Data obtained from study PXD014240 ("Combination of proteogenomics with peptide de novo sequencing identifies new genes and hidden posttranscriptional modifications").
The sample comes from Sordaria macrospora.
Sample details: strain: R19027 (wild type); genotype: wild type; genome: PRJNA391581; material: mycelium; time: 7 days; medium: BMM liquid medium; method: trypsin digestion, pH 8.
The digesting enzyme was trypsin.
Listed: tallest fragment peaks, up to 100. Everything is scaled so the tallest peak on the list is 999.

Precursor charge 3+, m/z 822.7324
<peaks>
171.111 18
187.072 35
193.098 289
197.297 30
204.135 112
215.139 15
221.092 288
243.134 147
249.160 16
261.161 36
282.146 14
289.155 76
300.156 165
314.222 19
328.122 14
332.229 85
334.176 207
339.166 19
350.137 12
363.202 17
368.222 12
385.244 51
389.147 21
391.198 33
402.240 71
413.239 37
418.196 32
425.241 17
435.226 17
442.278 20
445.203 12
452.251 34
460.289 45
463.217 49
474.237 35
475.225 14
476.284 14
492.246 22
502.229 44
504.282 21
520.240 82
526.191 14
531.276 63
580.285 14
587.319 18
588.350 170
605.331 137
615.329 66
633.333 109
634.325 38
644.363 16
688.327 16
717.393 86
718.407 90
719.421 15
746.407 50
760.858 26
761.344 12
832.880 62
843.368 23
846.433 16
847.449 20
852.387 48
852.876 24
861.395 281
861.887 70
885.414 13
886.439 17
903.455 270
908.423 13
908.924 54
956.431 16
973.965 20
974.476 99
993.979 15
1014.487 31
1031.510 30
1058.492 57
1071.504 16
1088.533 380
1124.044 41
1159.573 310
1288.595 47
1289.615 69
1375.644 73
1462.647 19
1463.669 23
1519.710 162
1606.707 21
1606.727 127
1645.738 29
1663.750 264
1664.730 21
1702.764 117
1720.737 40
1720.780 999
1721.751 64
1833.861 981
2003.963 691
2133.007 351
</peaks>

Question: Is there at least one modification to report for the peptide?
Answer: No modifications to list.

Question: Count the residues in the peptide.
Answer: 26 residues long.

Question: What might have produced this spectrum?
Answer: GYLEGLLGGSGSSEAGQGEEGAQKGK, probability 0.99

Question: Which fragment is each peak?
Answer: 204.135 y(2) +GK, 332.229 y(3) +K, 460.289 y(4) +Q, 588.350 y(6) +GA, 717.393 y(7) +E, 846.433 y(8) +E, 903.455 y(9) +G, 1031.510 y(10) +Q, 1088.533 y(11) +G, 1159.573 y(12) +A, 580.285 y(12)++, 1375.644 y(14) +SE, 688.327 y(14)++, 1519.710 y(16) +GS, 1606.727 y(17) +S, 1663.750 y(18) +G, 1720.780 y(19) +G, 1833.861 y(20) +L, 973.965 y(21)++ +L, 2003.963 y(22) +G, 2133.007 y(23) +E, 221.092 b(2) +GY, 334.176 b(3) +L, 463.217 b(4) +E, 520.240 b(5) +G, 633.333 b(6) +L, 746.407 b(7) +L, 314.222 y(3)-H2O, 442.278 y(4)-H2O, 1014.487 y(10)-NH3, 1071.504 y(11)-NH3, 1645.738 y(18)-H2O, 1702.764 y(19)-H2O, 852.387 y(19)-NH3++, 908.423 y(20)-H2O++, 908.924 y(20)-NH3++, 993.979 y(22)-NH3++, 1058.492 y(23)-NH3++, 445.203 b(4)-H2O, 502.229 b(5)-H2O, 1289.615 b(14)-H2O, 193.098 a(2), 435.226 a(4), 492.246 a(5), 605.331 a(6), 187.072 int(EG), 215.139 int(LE-CO), 243.134 int(LE), 282.146 int(LEG-H2O), 300.156 int(LEG), 413.239 int(LEGL)

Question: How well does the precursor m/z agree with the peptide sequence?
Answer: Compared with the calculated m/z (822.7296), the error amounts to +3.4 ppm.

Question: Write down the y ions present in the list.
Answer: y2, y3, y4, y6, y7, y8, y9, y10, y11, y12, y14, y16, y17, y18, y19, y20, y21, y22 and y23.